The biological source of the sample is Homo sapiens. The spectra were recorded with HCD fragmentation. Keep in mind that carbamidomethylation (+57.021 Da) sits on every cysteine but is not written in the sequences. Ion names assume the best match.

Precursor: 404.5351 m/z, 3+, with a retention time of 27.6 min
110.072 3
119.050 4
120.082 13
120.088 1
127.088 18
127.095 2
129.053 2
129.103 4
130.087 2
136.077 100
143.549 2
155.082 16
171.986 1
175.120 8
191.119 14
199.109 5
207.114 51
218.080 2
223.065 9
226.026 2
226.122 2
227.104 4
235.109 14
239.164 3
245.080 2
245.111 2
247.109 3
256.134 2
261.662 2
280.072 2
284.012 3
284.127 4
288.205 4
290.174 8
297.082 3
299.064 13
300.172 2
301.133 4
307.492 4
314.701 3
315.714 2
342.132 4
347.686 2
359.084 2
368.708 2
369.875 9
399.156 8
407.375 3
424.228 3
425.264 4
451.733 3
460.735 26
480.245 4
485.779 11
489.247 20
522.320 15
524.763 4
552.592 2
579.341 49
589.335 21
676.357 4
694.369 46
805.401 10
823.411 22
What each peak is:
ion	m/z
y(1) +R	175.12
y(2) +L	288.21
y(3) +H	425.26
y(4) +P	522.32
y(4)++	261.66
y(5) +G	579.34
y(5)++	290.17
y(6) +D	694.37
y(6)++	347.69
y(7) +E	823.41
y(8)++ +P	460.74
y(8)+++	307.49
y(9)++ +G	489.25
y(10)++ +A	524.76
b(2) +YA	235.11
y(6)-H2O	676.36
y(7)-H2O	805.40
y(8)-H2O++	451.73
y(9)-H2O++	480.25
a(2)	207.11
int. GP-CO	127.09
int. GP	155.08
int. PE-CO	199.11
int. AGP	226.12
int. PE	227.10
int. ED	245.08
int. GPE	284.13
int. PED	342.13
int. GPED	399.16
imm(H)	110.07
imm(Y)	136.08
Candidate peptides:
  YAGPEDGPHLR | secure
Mods: none
Elemental formula: C53H78N16O17
Theoretical neutral mass: 1210.5731 Da
Mass error: +8.6 ppm
Intensity explained: 75%
Bonds covered: 10 of 10
Protein match: TBC1 domain family member 25 (TBC1D25, Q3MII6)
Location: 302-312
Species: Homo sapiens
Stretches of unproven order: none